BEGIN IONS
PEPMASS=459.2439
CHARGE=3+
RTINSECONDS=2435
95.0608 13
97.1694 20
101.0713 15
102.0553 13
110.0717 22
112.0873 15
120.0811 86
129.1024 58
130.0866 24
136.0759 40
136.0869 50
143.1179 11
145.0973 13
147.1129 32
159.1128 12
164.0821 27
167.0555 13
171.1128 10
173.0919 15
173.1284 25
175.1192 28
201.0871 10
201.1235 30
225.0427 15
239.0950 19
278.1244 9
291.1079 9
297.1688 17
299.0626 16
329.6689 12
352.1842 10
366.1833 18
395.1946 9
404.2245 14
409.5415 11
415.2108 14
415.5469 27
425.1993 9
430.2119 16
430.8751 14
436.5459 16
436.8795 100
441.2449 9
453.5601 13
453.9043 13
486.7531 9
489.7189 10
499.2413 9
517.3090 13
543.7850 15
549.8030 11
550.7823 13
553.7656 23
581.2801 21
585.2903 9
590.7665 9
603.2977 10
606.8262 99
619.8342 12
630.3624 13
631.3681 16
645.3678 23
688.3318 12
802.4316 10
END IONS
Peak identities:
ion	m/z
y1	175.1192
y3	404.2245
y4	517.3090
y6	645.3678
y10^2+	549.8030
y11^2+	606.8262
b1	164.0821
b2	278.1244
b6^2+	366.1833
b8^2+	430.2119
b9^2+	486.7531
b10^2+	550.7823
b5-NH3	585.2903
a1	136.0869
imm Q	101.0713
imm E	102.0553
imm H	110.0717
imm R-NH3	112.0873
Plausible peptides: {"(+26.02)-HNRPAEGALQTR": "moderate"}
Neutral mass: 1374.710 Da

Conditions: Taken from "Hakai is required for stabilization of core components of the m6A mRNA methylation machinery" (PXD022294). Origin (species): Drosophila melanogaster. Experimental condition: strain: S2R+; material: cells; genotype: control knockdown (lacZ dsRNA). Digestion: trypsin. Run on Q Exactive Plus, fragmented with HCD.